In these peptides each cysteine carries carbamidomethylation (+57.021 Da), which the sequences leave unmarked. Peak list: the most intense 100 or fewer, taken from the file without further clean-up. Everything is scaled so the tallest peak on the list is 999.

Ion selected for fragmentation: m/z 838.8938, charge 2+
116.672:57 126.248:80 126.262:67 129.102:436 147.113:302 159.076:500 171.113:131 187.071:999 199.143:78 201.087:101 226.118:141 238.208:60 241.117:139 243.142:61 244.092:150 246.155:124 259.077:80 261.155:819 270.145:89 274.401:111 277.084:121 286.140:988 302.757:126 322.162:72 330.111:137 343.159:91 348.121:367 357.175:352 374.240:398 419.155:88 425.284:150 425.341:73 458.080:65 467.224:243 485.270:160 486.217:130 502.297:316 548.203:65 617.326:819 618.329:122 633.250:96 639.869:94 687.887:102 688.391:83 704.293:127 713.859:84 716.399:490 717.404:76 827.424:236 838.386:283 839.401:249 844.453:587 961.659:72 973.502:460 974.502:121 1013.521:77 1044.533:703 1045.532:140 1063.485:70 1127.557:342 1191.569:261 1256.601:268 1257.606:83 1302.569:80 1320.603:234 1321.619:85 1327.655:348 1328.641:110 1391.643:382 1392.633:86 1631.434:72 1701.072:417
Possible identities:
- DAVAEM[Oxidation]AEQVDQLNK 0.99
Elemental formula: C68H113N19O28S
Monoisotopic mass: 1675.7723 Da
Bonds covered: 13 of 14
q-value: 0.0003
Cleavage: one end was not made by the enzyme
Interpreted peaks: 129.102 y1-H2O | 147.113 y1 | 159.076 a2 | 171.113 internal-AV | 187.071 b2 | 201.087 internal-AE | 244.092 internal-DQ | 261.155 y2 | 277.084 internal-EM[Oxidation] | 286.140 b3 | 330.111 internal-AEM[Oxidation]-H2O | 343.159 internal-QVD | 348.121 internal-AEM[Oxidation] | 357.175 b4 | 374.240 y3 | 485.270 y4-NH3 | 486.217 b5 | 502.297 y4 | 617.326 y5 | 618.329 y5 13C | 633.250 b6 | 704.293 b7 | 716.399 y6 | 717.404 y6 13C | 827.424 y7-NH3 | 844.453 y7 | 973.502 y8 | 974.502 y8 13C | 1044.533 y9 | 1045.532 y9 13C | 1191.569 y10 | 1320.603 y11 | 1327.655 y12-CH4SO | 1391.643 y12

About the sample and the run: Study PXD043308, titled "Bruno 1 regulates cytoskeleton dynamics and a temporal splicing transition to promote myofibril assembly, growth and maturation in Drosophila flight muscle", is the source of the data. The sample was taken from Drosophila melanogaster. Sample conditions: material: flight muscle. The proteins were cleaved with trypsin. Precursors were fragmented using HCD; instrument: Q Exactive HF.